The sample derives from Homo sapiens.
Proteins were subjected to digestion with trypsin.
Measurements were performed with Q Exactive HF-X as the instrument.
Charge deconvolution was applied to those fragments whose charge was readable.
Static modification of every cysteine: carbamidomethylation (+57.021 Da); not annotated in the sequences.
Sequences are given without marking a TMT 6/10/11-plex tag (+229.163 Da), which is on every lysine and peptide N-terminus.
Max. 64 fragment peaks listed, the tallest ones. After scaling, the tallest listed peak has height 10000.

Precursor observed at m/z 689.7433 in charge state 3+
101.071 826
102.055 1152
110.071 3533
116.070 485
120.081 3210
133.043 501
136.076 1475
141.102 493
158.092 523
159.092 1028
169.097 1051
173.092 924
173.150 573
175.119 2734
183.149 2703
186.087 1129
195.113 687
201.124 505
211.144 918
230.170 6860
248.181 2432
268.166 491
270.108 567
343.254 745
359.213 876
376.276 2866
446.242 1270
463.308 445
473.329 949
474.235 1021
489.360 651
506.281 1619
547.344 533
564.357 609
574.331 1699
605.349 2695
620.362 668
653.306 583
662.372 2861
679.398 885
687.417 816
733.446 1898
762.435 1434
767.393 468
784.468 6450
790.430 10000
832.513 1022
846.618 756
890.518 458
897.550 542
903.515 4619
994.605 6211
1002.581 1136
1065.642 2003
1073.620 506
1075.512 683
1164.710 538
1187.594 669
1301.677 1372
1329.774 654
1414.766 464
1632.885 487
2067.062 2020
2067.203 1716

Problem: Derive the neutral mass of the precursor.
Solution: 2066.208 Da, calculated as (m/z − 1.00728) × 3.

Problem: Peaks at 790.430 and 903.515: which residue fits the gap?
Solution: With a residue mass of 113.084, leucine or isoleucine (L/I) matches the gap of 113.085.

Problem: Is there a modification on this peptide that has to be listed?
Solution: The answer is no.

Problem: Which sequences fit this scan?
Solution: EFVGQLVAPLPLGTGALR - almost certain, 99%

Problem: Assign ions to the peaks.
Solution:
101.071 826 Imm-Q
102.055 1152 Imm-E
110.071 3533 n/a
116.070 485 n/a
120.081 3210 Imm-F
133.043 501 n/a
136.076 1475 n/a
141.102 493 int AP-CO
158.092 523 y1-NH3
159.092 1028 n/a
169.097 1051 int AP
173.092 924 n/a
173.150 573 n/a
175.119 2734 y1
183.149 2703 int PL-CO
186.087 1129 int GQ
195.113 687 n/a
201.124 505 n/a
211.144 918 int PL
230.170 6860 whole tag
248.181 2432 n/a
268.166 491 int VAP
270.108 567 n/a
343.254 745 n/a
359.213 876 b1
376.276 2866 n/a
446.242 1270 n/a
463.308 445 n/a
473.329 949 n/a
474.235 1021 n/a
489.360 651 n/a
506.281 1619 b2
547.344 533 n/a
564.357 609 n/a
574.331 1699 y6
605.349 2695 b3
620.362 668 n/a
653.306 583 n/a
662.372 2861 b4
679.398 885 n/a
687.417 816 y7
733.446 1898 n/a
762.435 1434 a5
767.393 468 n/a
784.468 6450 y8
790.430 10000 b5
832.513 1022 n/a
846.618 756 n/a
890.518 458 n/a
897.550 542 y9
903.515 4619 b6
994.605 6211 y10
1002.581 1136 b7
1065.642 2003 y11
1073.620 506 b8
1075.512 683 n/a
1164.710 538 y12
1187.594 669 n/a
1301.677 1372 n/a
1329.774 654 n/a
1414.766 464 n/a
1632.885 487 n/a
2067.062 2020 n/a
2067.203 1716 n/a

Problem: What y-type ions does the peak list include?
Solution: y1, y6, y7, y8, y9, y10, y11 and y12.

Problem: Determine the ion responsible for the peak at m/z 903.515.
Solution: m/z 903.515: b6, the first 6 residues (EFVGQL), charge 1+.

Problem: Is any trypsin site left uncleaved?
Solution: No missed sites.

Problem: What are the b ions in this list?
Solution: b1, b2, b3, b4, b5, b6, b7 and b8.